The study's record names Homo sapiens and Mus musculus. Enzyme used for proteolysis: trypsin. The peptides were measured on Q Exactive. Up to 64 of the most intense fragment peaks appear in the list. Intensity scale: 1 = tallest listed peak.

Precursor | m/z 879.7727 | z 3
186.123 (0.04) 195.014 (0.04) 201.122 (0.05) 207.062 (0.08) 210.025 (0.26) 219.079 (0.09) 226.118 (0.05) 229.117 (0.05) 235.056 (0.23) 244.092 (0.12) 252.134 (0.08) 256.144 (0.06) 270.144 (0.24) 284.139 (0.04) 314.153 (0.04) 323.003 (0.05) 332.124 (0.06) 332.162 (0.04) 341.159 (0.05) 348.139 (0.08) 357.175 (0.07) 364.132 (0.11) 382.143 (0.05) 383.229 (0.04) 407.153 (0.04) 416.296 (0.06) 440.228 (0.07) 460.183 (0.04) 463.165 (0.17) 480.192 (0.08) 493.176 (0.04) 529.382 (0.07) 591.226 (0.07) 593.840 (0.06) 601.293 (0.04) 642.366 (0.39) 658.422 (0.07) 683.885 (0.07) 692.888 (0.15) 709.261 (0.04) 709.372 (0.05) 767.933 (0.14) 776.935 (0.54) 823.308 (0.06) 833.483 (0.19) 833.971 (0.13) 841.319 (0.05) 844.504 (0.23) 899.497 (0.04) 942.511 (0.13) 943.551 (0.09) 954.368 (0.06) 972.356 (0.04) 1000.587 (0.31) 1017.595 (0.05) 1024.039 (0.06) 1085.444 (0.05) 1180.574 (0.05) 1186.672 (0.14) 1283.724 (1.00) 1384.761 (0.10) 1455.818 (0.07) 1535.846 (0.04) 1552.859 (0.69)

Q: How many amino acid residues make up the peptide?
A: A total of 22 residues.

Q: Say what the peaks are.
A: 416.296 -> y3 +IKR | 529.382 -> y4 +I | 658.422 -> y5 +E | 844.504 -> y6 +W | 1000.587 -> y8 +GV | 1186.672 -> y9 +W | 593.840 -> y9²⁺ | 1283.724 -> y10 +P | 642.366 -> y10²⁺ | 1384.761 -> y11 +T | 692.888 -> y11²⁺ | 1455.818 -> y12 +A | 1552.859 -> y13 +P | 776.935 -> y13²⁺ | 833.483 -> y14²⁺ +L | 942.511 -> y16²⁺ +SM | 1024.039 -> y17²⁺ +Y | 235.056 -> b2 +MC | 348.139 -> b3 +L | 463.165 -> b4 +D | 591.226 -> b5 +Q | 841.319 -> b7 +YS | 972.356 -> b8 +M | 1085.444 -> b9 +L | 683.885 -> y11-H2O²⁺ | 1535.846 -> y13-NH3 | 767.933 -> y13-H2O²⁺ | 823.308 -> b7-H2O | 207.062 -> a2 | 201.122 -> LD-CO internal | 219.079 -> SM internal | 229.117 -> LD internal | 244.092 -> DQ internal | 252.134 -> PAT-H2O internal | 256.144 -> PW-CO internal | 270.144 -> PAT internal | 284.139 -> PW internal | 314.153 -> SML-H2O internal | 332.124 -> CLD internal | 332.162 -> SML internal | 341.159 -> PWG internal | 357.175 -> LDQ internal | 364.132 -> YSM-H2O internal | 382.143 -> YSM internal | 383.229 -> LPAT internal | 407.153 -> DQY internal | 440.228 -> PWGV internal | 460.183 -> CLDQ internal

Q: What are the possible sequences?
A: MCLDQYSMLPATPWGVWEIIKR (99%)

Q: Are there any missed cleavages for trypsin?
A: Uncut after K21; total 1.

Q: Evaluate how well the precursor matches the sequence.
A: The theoretical value, m/z 879.7724, yields a relative error of +0.4 ppm.